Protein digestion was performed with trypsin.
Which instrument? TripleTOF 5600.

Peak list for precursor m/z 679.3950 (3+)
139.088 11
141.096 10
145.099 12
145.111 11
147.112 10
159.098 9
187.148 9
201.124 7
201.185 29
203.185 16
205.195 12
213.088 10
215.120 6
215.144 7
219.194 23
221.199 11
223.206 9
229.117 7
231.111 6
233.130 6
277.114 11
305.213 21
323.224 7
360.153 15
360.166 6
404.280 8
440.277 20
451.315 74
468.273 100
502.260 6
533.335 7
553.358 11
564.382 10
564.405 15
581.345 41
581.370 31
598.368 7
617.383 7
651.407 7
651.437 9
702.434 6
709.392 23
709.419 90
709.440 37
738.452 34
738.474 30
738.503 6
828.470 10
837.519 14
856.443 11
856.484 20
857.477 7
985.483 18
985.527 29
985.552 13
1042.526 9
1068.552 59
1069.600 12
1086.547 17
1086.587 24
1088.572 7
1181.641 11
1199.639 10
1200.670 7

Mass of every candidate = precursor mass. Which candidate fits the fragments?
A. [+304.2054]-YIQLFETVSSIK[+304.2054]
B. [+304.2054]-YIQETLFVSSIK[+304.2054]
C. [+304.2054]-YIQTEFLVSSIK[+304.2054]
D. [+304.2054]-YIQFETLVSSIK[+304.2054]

[+304.2054]-YIQFETLVSSIK[+304.2054] (D). Matched b and y fragment ions: 9 for A, 9 for B, 10 for C and 12 for D.

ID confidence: confident
Fragment annotation:
- 468.27: b1
- 709.42: b3
- 451.32: y1
- 1068.55: b6-H2O
- 581.37: b2
- 738.47: y4
- 985.53: b5
- 1086.59: b6
- 305.21: tag ion
- 856.48: b4
- 440.28: a1
- 564.41: y2
- 837.52: y5
- 553.36: a2
- 1181.64: b7-H2O
- 1199.64: b7
- 651.44: y3
- 201.12: int. SI